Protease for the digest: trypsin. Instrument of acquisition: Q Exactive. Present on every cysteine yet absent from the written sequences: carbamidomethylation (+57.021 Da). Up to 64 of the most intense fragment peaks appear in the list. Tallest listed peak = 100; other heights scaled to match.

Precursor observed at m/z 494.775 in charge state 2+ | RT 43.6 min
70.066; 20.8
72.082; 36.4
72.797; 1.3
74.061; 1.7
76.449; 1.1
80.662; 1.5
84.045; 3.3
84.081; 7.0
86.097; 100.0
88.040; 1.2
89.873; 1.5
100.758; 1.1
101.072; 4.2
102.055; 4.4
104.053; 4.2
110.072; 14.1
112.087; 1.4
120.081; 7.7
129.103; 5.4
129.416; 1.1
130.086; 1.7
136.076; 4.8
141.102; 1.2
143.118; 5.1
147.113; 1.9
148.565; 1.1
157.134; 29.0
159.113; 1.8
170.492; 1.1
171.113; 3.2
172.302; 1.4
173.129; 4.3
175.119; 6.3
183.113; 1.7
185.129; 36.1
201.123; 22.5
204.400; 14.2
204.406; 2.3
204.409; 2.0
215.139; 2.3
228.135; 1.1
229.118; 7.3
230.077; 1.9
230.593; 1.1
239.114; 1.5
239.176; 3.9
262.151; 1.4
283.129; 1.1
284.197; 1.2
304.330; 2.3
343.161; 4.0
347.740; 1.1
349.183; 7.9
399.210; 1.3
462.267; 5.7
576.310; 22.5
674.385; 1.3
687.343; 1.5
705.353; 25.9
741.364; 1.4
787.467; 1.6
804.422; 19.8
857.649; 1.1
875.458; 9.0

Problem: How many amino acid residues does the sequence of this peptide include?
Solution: The peptide is 9 residues long.

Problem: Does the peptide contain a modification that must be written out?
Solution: No, none to report.

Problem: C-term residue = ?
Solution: It is arginine (R).

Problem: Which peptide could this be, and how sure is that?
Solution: LAVENLSSR
Probability correct: 99%

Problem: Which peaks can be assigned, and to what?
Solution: {"Imm-V": 72.082, "Imm-E-H2O": 84.045, "Imm-L/I": 86.097, "Imm-E": 102.055, "Imm-R-NH3": 112.087, "int. AV-CO": 143.118, "a2+": 157.134, "int. AV": 171.113, "int. LS-CO": 173.129, "y1+": 175.119, "int. LS-H2O": 183.113, "b2+": 185.129, "int. LS": 201.123, "int. NL": 228.135, "int. VE": 229.118, "y2+": 262.151, "b3+": 284.197, "int. VEN": 343.161, "y3+": 349.183, "y4+": 462.267, "y5+": 576.310, "y6-H2O+": 687.343, "y6+": 705.353, "y7+": 804.422, "y8+": 875.458}

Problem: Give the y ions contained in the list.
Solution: y1, y2, y3, y4, y5, y6, y7 and y8.

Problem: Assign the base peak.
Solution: The m/z 86.097 peak is Imm-L/I, meaning the immonium ion of leucine or isoleucine.

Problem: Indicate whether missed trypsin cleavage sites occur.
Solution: No missed sites.